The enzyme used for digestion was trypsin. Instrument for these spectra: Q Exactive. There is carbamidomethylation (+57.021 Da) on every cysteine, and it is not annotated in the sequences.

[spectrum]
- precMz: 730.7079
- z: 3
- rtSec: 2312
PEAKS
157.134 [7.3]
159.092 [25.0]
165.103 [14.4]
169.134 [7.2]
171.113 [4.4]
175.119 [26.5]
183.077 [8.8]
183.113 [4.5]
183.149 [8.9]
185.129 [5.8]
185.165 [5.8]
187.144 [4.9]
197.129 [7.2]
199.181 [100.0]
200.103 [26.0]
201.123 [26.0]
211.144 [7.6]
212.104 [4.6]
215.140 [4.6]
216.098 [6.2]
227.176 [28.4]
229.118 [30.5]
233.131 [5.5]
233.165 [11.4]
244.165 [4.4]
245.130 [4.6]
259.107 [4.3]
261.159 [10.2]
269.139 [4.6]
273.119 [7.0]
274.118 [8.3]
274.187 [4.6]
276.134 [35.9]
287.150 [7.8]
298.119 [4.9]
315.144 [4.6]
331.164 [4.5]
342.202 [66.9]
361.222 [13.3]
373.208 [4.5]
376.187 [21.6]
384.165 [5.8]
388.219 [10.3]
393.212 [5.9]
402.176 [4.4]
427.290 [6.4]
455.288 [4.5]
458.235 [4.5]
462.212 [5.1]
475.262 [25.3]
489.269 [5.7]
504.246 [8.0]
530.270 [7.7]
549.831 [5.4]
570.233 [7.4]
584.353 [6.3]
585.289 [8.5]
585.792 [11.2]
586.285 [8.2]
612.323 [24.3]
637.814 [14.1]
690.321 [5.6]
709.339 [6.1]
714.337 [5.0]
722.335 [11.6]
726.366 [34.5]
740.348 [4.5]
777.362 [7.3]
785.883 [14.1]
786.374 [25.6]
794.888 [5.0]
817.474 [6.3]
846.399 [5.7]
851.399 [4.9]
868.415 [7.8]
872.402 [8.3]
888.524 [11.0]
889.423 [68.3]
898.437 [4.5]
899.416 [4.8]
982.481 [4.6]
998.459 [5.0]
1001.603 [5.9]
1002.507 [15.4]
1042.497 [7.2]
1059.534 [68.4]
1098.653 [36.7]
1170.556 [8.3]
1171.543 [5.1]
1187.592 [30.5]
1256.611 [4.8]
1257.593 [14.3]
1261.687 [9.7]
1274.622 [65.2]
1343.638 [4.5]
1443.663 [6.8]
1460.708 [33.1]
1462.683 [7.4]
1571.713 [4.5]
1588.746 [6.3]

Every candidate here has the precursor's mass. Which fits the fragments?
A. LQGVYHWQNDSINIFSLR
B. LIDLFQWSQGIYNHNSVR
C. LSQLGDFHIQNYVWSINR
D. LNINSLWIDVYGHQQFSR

The answer is LIDLFQWSQGIYNHNSVR, option B. Count of matched b and y ions: 1 for A, 21 for B, 4 for C and 3 for D.

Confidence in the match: 99%
Peak identities: Imm-W (159.09); int GI (171.11); y1 (175.12); a2 (199.18); int ID-CO (201.12); int SQ (216.10); b2 (227.18); int ID (229.12); int LF-CO (233.17); int LF (261.16); int SQG (273.12); int WS (274.12); y2 (274.19); int FQ (276.13); int QW-CO (287.15); int QW (315.14); b3 (342.20); y3 (361.22); int DLF (376.19); int QWS-H2O (384.17); int QWS (402.18); a4 (427.29); b4 (455.29); y4-NH3 (458.24); int FQW (462.21); y4 (475.26); int IDLF (489.27); int DLFQ (504.25); y9^2 (530.27); b5-H2O (584.35); y10-H2O^2 (585.29); y10-NH3^2 (585.79); y5 (612.32); y11^2 (637.81); y6-NH3 (709.34); y12-NH3^2 (722.34); y6 (726.37); y13-H2O^2 (785.88); y13-NH3^2 (786.37); y13^2 (794.89); y14^2 (868.42); y7-NH3 (872.40); y7 (889.42); y16^2 (982.48); y8 (1002.51); y9-NH3 (1042.50); y9 (1059.53); y10-NH3 (1170.56); y10 (1187.59); y11-H2O (1256.61); y11-NH3 (1257.59); y11 (1274.62); y12-NH3 (1443.66); y12 (1460.71); y13 (1588.75)